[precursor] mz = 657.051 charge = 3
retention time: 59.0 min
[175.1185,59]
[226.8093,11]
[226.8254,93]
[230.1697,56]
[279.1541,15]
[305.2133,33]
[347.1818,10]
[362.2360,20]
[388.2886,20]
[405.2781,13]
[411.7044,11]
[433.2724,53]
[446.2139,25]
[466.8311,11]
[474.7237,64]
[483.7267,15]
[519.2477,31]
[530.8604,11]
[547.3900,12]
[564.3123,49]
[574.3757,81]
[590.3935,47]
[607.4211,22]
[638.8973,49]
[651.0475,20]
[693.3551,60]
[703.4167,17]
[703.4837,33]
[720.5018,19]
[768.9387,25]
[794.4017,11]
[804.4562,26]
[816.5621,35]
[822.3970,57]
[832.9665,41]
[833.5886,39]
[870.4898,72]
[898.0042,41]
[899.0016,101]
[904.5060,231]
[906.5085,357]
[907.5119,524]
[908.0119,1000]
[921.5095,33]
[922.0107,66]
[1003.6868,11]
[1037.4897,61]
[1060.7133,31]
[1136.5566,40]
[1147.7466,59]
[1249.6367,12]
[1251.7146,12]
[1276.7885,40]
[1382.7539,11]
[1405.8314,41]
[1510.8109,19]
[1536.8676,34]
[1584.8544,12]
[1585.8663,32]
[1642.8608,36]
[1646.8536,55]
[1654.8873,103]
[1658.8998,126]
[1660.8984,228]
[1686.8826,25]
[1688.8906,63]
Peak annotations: [(574.38, "y8^2"), (1037.49, "b8"), (693.36, "b4"), (175.12, "y1"), (1147.75, "y8"), (822.40, "b5"), (433.27, "b2"), (638.90, "y9^2"), (564.31, "b3"), (590.39, "y2-NH3"), (1405.83, "y10"), (1136.56, "b9"), (1276.79, "y9"), (833.59, "y4"), (816.56, "y4-NH3"), (1536.87, "y11"), (703.48, "y3-NH3"), (305.21, "whole tag"), (1060.71, "y7"), (804.46, "y12^2"), (768.94, "y11^2"), (607.42, "y2"), (362.24, "b1"), (651.05, "p-H2O^3"), (720.50, "y3"), (703.42, "y10^2"), (405.28, "a2"), (1249.64, "b10"), (794.40, "a5"), (466.83, "y5^2"), (1003.69, "y6"), (530.86, "y7^2")]
Proposed sequence: [+304.2071]-GAMEESGAVLIK[+304.2071]R (very strong)
Modifications: a TMTpro tag on the N-terminus and a TMTpro tag on K12 | Chemical formula: C73[13C]14H151N19[15N]4O25S | Calculated monoisotopic mass: 1968.1323 Da | Explained intensity: 24% | Residues the ladder does not order: none

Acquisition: The peptides result from digestion with trypsin. These spectra were measured on Orbitrap Fusion Lumos.